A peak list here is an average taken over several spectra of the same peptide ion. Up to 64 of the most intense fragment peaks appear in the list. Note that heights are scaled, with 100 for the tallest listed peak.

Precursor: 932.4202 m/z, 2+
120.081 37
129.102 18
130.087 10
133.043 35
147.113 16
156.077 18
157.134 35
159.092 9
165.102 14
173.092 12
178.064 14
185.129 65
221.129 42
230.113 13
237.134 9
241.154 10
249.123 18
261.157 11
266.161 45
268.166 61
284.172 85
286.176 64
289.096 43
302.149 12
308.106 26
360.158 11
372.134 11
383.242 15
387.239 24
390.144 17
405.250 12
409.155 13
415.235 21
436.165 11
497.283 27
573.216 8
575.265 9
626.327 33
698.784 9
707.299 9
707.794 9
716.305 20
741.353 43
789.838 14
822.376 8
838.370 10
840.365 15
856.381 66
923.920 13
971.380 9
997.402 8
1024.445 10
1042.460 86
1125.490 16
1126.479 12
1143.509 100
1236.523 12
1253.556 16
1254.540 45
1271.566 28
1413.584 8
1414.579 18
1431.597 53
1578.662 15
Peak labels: 120.081: imm(F); 129.102: y1-H2O; 130.087: y1-NH3; 133.043: imm(C(cam)); 147.113: y1; 157.134: a2; 159.092: imm(W); 173.092: internal-AT; 185.129: b2; 221.129: internal-TF-CO; 230.113: internal-QT; 237.134: internal-VH; 249.123: internal-TF; 266.161: y2-H2O; 268.166: b3-H2O; 284.172: y2; 286.176: b3; 289.096: internal-C[Carbamidomethyl]Q; 308.106: internal-FC[Carbamidomethyl]; 372.134: internal-C[Carbamidomethyl]QT-H2O; 383.242: y3; 390.144: internal-C[Carbamidomethyl]QT; 409.155: internal-TFC[Carbamidomethyl]; 415.235: b4-H2O; 436.165: internal-FC[Carbamidomethyl]Q; 497.283: y4; 575.265: b5-H2O; 626.327: y5; 707.299: y11-H2O 2+; 707.794: y11-NH3 2+; 716.305: y11 2+; 741.353: y6; 789.838: y12 2+; 822.376: b7; 838.370: y7-H2O; 840.365: y13 2+; 856.381: y7; 1024.445: y8-H2O; 1042.460: y8; 1125.490: y9-H2O; 1126.479: y9-NH3; 1143.509: y9; 1253.556: y10-H2O; 1254.540: y10-NH3; 1271.566: y10; 1413.584: y11-H2O; 1414.579: y11-NH3; 1431.597: y11; 1578.662: y12
Rank 1: LATFC[Carbamidomethyl]QTWDDENVHK (confident)
Mods: carbamidomethylation on C5 | Intensity explained: 88% | Bonds covered: 13 of 14 | Stretches of unproven order: L1-A2

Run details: The sample originates from Escherichia coli. Fragmentation: HCD.